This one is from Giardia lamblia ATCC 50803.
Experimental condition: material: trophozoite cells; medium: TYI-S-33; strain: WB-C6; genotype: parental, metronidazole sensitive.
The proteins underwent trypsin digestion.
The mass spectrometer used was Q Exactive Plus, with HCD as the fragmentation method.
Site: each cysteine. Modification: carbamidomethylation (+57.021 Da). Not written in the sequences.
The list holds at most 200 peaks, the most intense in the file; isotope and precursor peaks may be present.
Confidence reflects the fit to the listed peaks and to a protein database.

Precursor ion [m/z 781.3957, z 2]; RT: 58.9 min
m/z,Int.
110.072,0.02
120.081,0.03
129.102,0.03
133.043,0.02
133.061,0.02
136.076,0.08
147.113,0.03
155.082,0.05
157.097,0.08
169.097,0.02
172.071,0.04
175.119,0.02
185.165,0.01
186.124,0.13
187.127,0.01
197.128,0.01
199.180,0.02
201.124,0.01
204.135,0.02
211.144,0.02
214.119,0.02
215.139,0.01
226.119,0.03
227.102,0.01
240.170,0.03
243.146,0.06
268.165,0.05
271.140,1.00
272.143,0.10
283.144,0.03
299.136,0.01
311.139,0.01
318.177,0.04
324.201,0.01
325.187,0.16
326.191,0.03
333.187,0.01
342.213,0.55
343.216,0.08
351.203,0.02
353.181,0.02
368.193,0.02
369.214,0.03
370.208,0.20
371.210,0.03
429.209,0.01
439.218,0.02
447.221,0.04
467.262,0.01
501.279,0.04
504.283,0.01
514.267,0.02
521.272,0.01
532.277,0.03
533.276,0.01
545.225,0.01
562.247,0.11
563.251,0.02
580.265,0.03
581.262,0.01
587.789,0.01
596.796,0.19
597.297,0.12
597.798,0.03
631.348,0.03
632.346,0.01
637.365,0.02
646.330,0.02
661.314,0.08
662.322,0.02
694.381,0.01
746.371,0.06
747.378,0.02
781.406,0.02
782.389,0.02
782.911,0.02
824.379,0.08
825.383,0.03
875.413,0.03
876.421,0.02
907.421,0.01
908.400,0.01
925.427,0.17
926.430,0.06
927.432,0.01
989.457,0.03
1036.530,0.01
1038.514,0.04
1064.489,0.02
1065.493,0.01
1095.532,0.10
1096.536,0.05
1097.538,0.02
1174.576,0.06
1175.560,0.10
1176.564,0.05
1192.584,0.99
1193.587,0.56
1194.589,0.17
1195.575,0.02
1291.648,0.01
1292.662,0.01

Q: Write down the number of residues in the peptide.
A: 15 amino acid residues.

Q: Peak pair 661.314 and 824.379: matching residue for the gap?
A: Here the gap is 163.065, a match for tyrosine (Y) with its residue mass of 163.063.

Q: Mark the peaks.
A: y1 +K at 147.113 | y2 +G at 204.135 | y3 +N at 318.177 | y4 +E at 447.221 | y5 +D at 562.247 | y6 +V at 661.314 | y7 +Y at 824.379 | y8 +T at 925.427 | y9 +I at 1038.514 | y10 +G at 1095.532 | y11 +P at 1192.584 | y11^2 at 596.796 | y12 +V at 1291.648 | y12^2 at 646.330 | b2 +VG at 157.097 | b3 +N at 271.140 | b4 +V at 370.208 | b5 +P at 467.262 | b7 +GI at 637.365 | y2-18 at 186.124 | y4-18 at 429.209 | y5-17 at 545.225 | y8-18 at 907.421 | y8-17 at 908.400 | y11-18 at 1174.576 | y11-17 at 1175.560 | y11-18^2 at 587.789 | b4-17 at 353.181 | a2 at 129.102 | a3 at 243.146 | a4 at 342.213 | int. PG at 155.082 | int. GN at 172.071 | int. VP at 197.128 | int. NV at 214.119 | int. IT at 215.139 | int. PGI at 268.165 | int. GNVP at 368.193 | int. PGIT at 369.214 | int. PGITY at 532.277 | int. PGITYV at 631.348 | imm Y at 136.076 | y2-18+i at 187.127 | b3+i at 272.143 | a4+i at 343.216 | b4+i at 371.210 | int. PGITY+i at 533.276 | y5+i at 563.251 | y11^2+i at 597.297 | y11^2+2i at 597.798 | int. PGITYV+i at 632.346 | y6+i at 662.322 | y7+i at 825.383 | y8+i at 926.430 | y8+2i at 927.432 | y10+i at 1096.536 | y10+2i at 1097.538 | y11-17+i at 1176.564 | y11+i at 1193.587 | y11+2i at 1194.589 | y12+i at 1292.662

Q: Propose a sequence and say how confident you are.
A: VGNVPGITYVDENGK
Conf.: confident

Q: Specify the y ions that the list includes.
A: y1, y2, y3, y4, y5, y6, y7, y8, y9, y10, y11 and y12.

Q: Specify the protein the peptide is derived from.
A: Ribosomal protein S10B (GL50803_0010919, A8BRX3, Giardia intestinalis), residues 30 to 44.

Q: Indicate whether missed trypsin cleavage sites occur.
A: Zero.